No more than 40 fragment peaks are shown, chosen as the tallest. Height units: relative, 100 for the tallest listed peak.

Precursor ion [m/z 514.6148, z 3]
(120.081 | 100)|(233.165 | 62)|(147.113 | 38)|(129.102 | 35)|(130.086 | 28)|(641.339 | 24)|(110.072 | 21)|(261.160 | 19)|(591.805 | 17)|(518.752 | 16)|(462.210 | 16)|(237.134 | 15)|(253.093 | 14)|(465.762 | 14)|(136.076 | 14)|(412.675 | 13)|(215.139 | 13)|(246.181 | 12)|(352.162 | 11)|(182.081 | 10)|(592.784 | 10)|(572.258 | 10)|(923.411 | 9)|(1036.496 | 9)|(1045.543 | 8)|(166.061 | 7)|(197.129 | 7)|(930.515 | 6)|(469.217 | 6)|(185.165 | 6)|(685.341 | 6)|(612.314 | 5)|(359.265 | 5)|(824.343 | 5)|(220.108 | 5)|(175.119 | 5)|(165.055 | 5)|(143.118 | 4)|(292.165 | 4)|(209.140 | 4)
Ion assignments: y1 +K at 147.113; y2 +V at 246.181; y3 +I at 359.265; y7 at 930.515; y7²⁺ at 465.762; y8 +D at 1045.543; y9²⁺ +H at 591.805; y10²⁺ +V at 641.339; b2 +FI at 261.160; b5 +VHD at 612.314; y1-H2O at 129.102; y1-NH3 at 130.086; a2 at 233.165; int. VH-CO at 209.140; int. VH at 237.134; int. HD at 253.093; int. VHD at 352.162; int. DWRN at 572.258; Imm-H at 110.072; Imm-F at 120.081
Proposed sequence: FIVHDWRNDIVK
Certainty: almost certain, 99%
Modifications: none | Theoretical neutral mass: 1540.8150 Da | Mass error: +4.9 ppm | Backbone bonds with an ion: 7 of 11 | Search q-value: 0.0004 | Protein match: LarA-like N-terminal domain-containing protein (TEPIRE1_1890, U4QJC7) | Species: Tepidanaerobacter acetatoxydans | Observed mass: 1540.823 Da

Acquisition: Experimental condition: organism: SEM1b microbial consortium (Ruminiclostridium thermocellum, Coprothermobacter proteolyticus, Methanothermobacter thermautotrophicus and others); material: cells from culture; medium: spruce cellulose medium; time: 38 h. Protease used: trypsin. The mass spectrometer used was Q Exactive, with HCD as the fragmentation method.